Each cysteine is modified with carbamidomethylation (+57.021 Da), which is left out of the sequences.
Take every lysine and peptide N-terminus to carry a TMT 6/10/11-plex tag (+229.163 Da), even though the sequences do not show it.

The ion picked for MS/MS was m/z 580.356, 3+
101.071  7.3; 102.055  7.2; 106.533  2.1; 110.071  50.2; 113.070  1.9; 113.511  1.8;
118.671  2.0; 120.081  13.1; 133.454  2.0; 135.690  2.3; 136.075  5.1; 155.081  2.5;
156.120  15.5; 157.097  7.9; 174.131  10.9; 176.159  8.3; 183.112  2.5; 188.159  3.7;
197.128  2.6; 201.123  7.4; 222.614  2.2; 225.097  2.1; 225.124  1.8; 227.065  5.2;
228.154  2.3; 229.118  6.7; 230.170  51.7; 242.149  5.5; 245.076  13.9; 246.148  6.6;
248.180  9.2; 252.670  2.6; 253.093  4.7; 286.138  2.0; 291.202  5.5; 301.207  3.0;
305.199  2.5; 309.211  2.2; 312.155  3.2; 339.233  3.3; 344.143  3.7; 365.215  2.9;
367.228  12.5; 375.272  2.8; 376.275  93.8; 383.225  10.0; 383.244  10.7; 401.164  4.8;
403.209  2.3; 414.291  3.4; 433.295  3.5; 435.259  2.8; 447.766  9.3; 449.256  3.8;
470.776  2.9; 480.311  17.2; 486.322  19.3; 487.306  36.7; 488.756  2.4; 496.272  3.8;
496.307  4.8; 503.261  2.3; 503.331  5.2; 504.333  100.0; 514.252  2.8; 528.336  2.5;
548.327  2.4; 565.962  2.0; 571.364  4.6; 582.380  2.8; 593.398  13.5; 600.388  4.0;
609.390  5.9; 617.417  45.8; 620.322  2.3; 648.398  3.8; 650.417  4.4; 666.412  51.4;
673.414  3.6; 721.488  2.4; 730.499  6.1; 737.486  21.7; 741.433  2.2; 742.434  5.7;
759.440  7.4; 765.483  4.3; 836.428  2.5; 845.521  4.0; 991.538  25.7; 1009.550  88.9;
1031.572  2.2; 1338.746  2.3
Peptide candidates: {"H[Oxidation]LLGVEDLLQK": "65%"}
What each peak is:
ion	m/z
y1	376.275
y2	504.333
y2^2	252.670
y3	617.417
y3^2	309.211
y4	730.499
y5	845.521
b1	383.225
b2	496.307
b3	609.390
b3^2	305.199
b4	666.412
b5	765.483
b5^2	383.244
b6^2	447.766
b7	1009.550
y2-H2O	486.322
y2-NH3	487.306
y3-NH3	600.388
b4-H2O	648.398
b7-H2O	991.538
b7-H2O^2	496.272
a5	737.486
internal GV	157.097
internal VE-CO	201.123
internal ED-H2O	227.065
internal VE	229.118
internal LQ	242.149
internal ED	245.076
internal GVE	286.138
internal VED	344.143
internal GVED	401.164
imm Q	101.071
imm E	102.055
imm H	110.071
tag ion	230.170

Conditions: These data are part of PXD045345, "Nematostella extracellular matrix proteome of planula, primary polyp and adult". Source species: Nematostella vectensis. Digestion was done with trypsin. Which instrument? Q Exactive.